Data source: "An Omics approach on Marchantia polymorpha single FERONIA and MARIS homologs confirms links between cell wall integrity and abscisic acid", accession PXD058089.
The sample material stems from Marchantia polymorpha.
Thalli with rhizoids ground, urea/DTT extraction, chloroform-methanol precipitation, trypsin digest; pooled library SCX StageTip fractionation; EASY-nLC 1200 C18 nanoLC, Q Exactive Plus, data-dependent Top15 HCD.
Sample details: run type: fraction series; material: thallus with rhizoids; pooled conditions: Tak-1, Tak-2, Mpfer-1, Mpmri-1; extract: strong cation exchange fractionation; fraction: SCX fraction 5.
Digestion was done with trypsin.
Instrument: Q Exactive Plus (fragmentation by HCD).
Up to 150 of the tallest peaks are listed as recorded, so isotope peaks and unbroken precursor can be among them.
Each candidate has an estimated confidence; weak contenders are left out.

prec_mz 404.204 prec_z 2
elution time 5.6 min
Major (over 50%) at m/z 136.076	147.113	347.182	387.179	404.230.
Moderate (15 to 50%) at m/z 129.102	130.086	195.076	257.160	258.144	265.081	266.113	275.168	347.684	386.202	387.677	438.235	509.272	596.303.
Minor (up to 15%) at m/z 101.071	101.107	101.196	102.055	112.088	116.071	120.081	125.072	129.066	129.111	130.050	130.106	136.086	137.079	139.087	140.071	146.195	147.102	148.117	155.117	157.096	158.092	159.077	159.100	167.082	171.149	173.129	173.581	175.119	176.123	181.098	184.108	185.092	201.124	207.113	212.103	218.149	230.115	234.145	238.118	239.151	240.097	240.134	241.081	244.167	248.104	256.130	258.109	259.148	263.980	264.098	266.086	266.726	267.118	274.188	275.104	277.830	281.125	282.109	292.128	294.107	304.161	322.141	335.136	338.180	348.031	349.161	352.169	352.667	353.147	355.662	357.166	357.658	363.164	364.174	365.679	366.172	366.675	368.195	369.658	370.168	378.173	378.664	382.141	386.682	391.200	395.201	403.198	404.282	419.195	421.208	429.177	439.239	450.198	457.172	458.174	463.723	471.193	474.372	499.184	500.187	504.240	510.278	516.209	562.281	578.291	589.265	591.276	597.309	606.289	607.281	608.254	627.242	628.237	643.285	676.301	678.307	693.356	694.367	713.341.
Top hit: NPSAYQK
Confidence in the match: 0.99
Formula: C35H54N10O12
Calculated mass: 806.3923 Da
Intensity explained: 54%
Taxon: Marchantia polymorpha
Assigned peaks:
147.113: y1
275.168: y2
438.235: y3
509.272: y4
596.303: y5
693.356: y6
347.182: y6++
212.103: b2
370.168: b4
129.102: y1-H2O
130.086: y1-NH3
257.160: y2-H2O
258.144: y2-NH3
421.208: y3-NH3
578.291: y5-H2O
338.180: y6-H2O++
195.076: b2-NH3
281.125: b3-H2O
282.109: b3-NH3
353.147: b4-NH3
516.209: b5-NH3
643.285: b6-H2O
184.108: a2
395.201: parent-H2O++
157.096: int. PS-CO
159.077: int. SA
167.082: int. PS-H2O
185.092: int. PS
238.118: int. PSA-H2O
256.130: int. PSA
292.128: int. YQ
322.141: int. SAY
363.164: int. AYQ
419.195: int. PSAY
450.198: int. SAYQ
101.071: immonium Q
101.107: immonium K
136.076: immonium Y
137.079: immonium Y iso1
148.117: y1 iso1
259.148: y2-NH3 iso1
347.684: y6++ iso1
439.239: y3 iso1
510.278: y4 iso1
597.309: y5 iso1